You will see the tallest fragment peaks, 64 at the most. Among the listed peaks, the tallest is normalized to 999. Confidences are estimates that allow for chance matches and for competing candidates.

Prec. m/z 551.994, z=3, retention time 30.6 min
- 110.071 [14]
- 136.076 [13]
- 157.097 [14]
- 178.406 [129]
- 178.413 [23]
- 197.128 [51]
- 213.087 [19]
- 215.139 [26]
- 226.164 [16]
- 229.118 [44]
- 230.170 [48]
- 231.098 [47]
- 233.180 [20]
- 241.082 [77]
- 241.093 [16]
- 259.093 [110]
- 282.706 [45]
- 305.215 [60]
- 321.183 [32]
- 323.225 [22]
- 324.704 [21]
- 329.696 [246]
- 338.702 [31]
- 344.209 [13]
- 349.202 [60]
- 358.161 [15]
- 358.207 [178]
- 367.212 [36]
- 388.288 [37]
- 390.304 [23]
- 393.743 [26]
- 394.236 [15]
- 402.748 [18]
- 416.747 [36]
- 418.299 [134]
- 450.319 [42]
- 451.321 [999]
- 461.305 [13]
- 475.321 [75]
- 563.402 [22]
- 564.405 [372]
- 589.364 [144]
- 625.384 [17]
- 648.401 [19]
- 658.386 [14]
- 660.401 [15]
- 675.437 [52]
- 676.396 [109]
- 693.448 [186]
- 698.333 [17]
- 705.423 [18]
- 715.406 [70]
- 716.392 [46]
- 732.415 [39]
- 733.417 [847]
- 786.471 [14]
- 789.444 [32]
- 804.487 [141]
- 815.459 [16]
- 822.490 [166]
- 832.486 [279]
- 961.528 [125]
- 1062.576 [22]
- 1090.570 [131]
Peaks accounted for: 451.321 = y1, 733.417 = b5, 564.405 = y2, 832.486 = b6, 693.448 = y3, 822.490 = y4, 589.364 = b3, 804.487 = y4-H2O, 418.299 = b1, 1090.570 = b8, 961.528 = b7, 259.093 = EE internal, 676.396 = b4, 241.082 = EE-H2O internal, 475.321 = b2, 715.406 = b5-H2O, 305.215 = cleaved tag, 675.437 = y3-H2O, 231.098 = EE-CO internal, 716.392 = b5-NH3, 282.706 = y2 2+, 229.118 = VE internal, 390.304 = a1, 1062.576 = a8, 648.401 = a4, 705.423 = a5, 402.748 = y4-H2O 2+, 226.164 = y1 2+, 815.459 = b6-NH3, 358.161 = VEE internal, 658.386 = b4-H2O, 157.097 = GV internal
Possible identities: {"(+304.21)-IGNSGVEEIK(+304.21)": "almost certain"}
Mods: a TMTpro tag on the N-terminus and a TMTpro tag on K10
Chemical formula: C60[13C]14H126N14[15N]4O23
Monoisotopic mass: 1652.9594 Da
Explained intensity: 77%
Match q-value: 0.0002
Protein: Serine/threonine-protein kinase 38-like (STK38L, Q9Y2H1)
Location: 369-378
Organism: Homo sapiens
Residues the ladder does not order: none

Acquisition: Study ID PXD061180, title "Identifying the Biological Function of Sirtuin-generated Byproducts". The specimen is from Homo sapiens. Experimental condition: strain: HCT116; material: cell lysate; extract: soluble fraction after 48-58 °C heat gradient; multiplexed treatments: water control, O-acetyl-ADP-ribose, ADP-ribose, nicotinamide, NAD, AMP (1 mM each). The proteins were cleaved with trypsin. Which instrument and fragmentation? Orbitrap Fusion Lumos and HCD.